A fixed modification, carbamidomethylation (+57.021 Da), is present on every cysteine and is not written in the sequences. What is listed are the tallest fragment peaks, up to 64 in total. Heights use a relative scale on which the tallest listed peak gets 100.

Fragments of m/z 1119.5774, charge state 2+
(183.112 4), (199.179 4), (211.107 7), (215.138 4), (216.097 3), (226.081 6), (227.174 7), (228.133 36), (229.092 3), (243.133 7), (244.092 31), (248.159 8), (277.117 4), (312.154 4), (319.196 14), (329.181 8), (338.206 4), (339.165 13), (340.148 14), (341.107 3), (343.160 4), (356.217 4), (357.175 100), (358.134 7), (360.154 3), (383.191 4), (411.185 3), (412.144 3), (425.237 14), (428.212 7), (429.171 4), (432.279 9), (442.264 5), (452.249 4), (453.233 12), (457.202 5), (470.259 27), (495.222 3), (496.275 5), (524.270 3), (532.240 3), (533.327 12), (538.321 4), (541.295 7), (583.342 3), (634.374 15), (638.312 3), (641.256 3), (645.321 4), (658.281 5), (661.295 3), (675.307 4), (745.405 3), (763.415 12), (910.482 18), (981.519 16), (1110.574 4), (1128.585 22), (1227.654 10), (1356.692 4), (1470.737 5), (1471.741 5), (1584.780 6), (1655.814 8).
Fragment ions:
357.175 → b3
228.133 → b2
244.092 → internal NE
470.259 → b4
1128.585 → y10
910.482 → y8
981.519 → y9
634.374 → y6
340.148 → b3-NH3
319.196 → y3
339.165 → b3-H2O
533.327 → y5
453.233 → b4-NH3
763.415 → y7
1227.654 → y11
432.279 → y4
248.159 → y2
1655.814 → y15
329.181 → a3
211.107 → b2-NH3
358.134 → internal NNE
227.174 → internal LL
243.133 → internal EL
226.081 → internal NE-H2O
1584.780 → y14
1471.741 → y13 13C
457.202 → internal NNEV
442.264 → a4
1470.737 → y13
343.160 → internal NEV
215.138 → internal TL
1110.574 → b10
429.171 → internal ANNE
452.249 → b4-H2O
1356.692 → y12
338.206 → internal ELL-H2O
356.217 → internal ELL
199.179 → internal LL-CO
277.117 → internal FE
216.097 → internal NE-CO
583.342 → b5
495.222 → internal FAFE
229.092 → internal NN
745.405 → y7-H2O
Rank 1: INELLANNEVFAFETTLATK
Certainty: very strong, 99%
Next best: none close
PTMs: none
Chemical formula: C101H160N24O33
Calculated monoisotopic mass: 2237.1580 Da
Precursor error: -7.9 ppm
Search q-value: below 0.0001
Organism: Flavobacterium johnsoniae
Neutral mass: 2237.140 Da
Order taken from the database: I1-N2, T19-K20

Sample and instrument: The sample is from Flavobacterium johnsoniae UW101. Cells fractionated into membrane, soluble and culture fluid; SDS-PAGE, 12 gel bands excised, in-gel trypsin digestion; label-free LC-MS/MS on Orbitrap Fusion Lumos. Conditions of this sample: strain: UW101; material: soluble fraction; extract: SDS-PAGE gel bands, trypsin digest. Protease used: trypsin. Acquisition was done on Orbitrap Fusion Lumos.